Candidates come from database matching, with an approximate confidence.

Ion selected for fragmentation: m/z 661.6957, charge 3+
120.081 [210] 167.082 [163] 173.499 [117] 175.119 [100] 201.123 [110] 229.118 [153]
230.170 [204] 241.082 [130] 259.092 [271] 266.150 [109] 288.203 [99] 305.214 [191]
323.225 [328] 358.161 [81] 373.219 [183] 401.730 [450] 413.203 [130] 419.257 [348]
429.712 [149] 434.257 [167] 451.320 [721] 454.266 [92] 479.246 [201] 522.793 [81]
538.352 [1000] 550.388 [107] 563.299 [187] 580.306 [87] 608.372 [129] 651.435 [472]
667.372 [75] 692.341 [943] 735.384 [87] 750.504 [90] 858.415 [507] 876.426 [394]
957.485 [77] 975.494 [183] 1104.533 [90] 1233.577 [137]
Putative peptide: (tmtpro)-EEEPSVEEVLSK(tmtpro) (confidence 99%)
Modifications: a TMTpro tag on the N-terminus and a TMTpro tag on K12
Molecular formula: C74[13C]14H145N15[15N]4O31
Calculated mass: 1982.0705 Da
Explained intensity: 65%
Bond coverage: 10 of 11
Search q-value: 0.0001
From protein: Adducin 2 (Add2, F8WFS9)
Peak identities: {"y2": 538.352, "b3": 692.341, "y1": 451.320, "b5-H2O": 858.415, "y3": 651.435, "b5": 876.426, "internal-EE": 259.092, "whole tag": 305.214, "b2": 563.299, "b6": 975.494, "b1": 434.257, "internal-VE": 229.118, "b8": 1233.577, "internal-EPSV": 413.203, "internal-EE-H2O": 241.082, "internal-LS": 201.123, "b7": 1104.533, "y4": 750.504, "internal-VEE": 358.161, "b6-H2O": 957.485}

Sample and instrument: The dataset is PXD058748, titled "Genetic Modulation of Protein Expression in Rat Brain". Taxonomy: Rattus norvegicus. Recorded for this sample: material: whole brain. The peptides result from digestion with trypsin. MS2 spectra: HCD, acquired on Orbitrap Fusion.